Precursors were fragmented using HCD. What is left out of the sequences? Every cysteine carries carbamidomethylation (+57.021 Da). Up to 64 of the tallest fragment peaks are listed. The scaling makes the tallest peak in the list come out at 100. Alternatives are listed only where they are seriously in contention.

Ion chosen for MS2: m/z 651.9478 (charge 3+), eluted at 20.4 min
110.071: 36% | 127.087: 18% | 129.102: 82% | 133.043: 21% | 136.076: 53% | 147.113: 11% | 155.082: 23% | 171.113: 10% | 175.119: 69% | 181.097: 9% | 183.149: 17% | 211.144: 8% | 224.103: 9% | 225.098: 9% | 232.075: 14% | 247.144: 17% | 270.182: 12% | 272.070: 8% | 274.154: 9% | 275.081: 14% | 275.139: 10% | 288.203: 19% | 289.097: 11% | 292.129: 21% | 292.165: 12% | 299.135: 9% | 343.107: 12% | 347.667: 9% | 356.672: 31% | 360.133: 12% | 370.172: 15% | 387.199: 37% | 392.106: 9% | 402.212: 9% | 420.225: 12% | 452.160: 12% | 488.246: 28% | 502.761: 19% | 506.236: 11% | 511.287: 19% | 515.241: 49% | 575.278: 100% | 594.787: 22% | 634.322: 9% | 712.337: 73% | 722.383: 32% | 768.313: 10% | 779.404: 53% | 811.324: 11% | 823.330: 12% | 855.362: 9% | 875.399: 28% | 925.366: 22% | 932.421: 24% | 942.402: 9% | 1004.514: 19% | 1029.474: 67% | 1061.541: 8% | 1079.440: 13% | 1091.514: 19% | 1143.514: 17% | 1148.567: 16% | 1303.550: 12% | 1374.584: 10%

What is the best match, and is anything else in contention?
1) KYQCACNPGYHSTPDR: 99%

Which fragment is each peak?
575.278 → y5+
712.337 → y6+
175.119 → y1+
1029.474 → y9+
136.076 → imm. Y
515.241 → y9++
387.199 → y3+
110.071 → imm. H
356.672 → y6++
875.399 → y7+
488.246 → y4+
932.421 → y8+
155.082 → PG internal
925.366 → b7+
133.043 → imm. C(cam)
292.129 → YQ internal
127.087 → PG-CO internal
1143.514 → y10+
370.172 → y3-NH3+
232.075 → CA internal
275.081 → CN internal
1079.440 → b9+
1303.550 → y11+
360.133 → QCA internal
292.165 → b2+
420.225 → b3+
452.160 → YQC internal
823.330 → y14-NH3++
506.236 → y9-H2O++
811.324 → b6+
289.097 → QC internal
275.139 → b2-NH3+
1374.584 → y12+
274.154 → b2-H2O+
347.667 → y6-H2O++
392.106 → CAC internal
225.098 → HS internal
402.212 → b3-H2O+

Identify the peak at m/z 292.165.
The ion observed at m/z 292.165 is b2+. It represents the first 2 residues (KY), charge 1+.

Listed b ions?
b2, b3, b6, b7 and b9.